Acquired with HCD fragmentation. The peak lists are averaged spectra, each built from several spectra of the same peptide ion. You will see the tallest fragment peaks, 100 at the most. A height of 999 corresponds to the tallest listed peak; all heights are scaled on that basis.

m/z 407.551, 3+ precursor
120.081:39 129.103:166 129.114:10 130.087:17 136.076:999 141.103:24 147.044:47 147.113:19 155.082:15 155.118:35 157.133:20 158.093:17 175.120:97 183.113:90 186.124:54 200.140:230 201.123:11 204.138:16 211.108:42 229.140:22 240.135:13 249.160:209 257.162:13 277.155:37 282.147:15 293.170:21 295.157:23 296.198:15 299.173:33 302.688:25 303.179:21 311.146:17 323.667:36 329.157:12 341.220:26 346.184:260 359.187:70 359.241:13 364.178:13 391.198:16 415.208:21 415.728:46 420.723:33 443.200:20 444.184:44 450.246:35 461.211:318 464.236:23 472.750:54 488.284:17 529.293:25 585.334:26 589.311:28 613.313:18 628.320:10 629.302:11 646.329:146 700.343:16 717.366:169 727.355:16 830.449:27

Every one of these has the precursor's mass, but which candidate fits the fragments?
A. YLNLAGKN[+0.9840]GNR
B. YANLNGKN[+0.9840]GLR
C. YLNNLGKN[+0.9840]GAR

The answer is A.

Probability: 98%
Assigned peaks:
- immonium R, 129.114
- immonium Y, 136.076
- y1-17, 158.093
- y1, 175.120
- internal GK, 186.124
- a2, 249.160
- internal AGK, 257.162
- b2, 277.155
- y5^2+, 295.157
- internal NLA, 299.173
- y6^2+, 323.667
- y3-17, 329.157
- internal LNL, 341.220
- y3, 346.184
- y7^2+, 359.187
- b3, 391.198
- y8^2+, 415.728
- y4-18, 443.200
- y4-17, 444.184
- y4, 461.211
- y9-17^2+, 464.236
- y9^2+, 472.750
- y10^2+, 529.293
- y5, 589.311
- y6-17, 629.302
- y6, 646.329
- y7-17, 700.343
- y7, 717.366
- y8, 830.449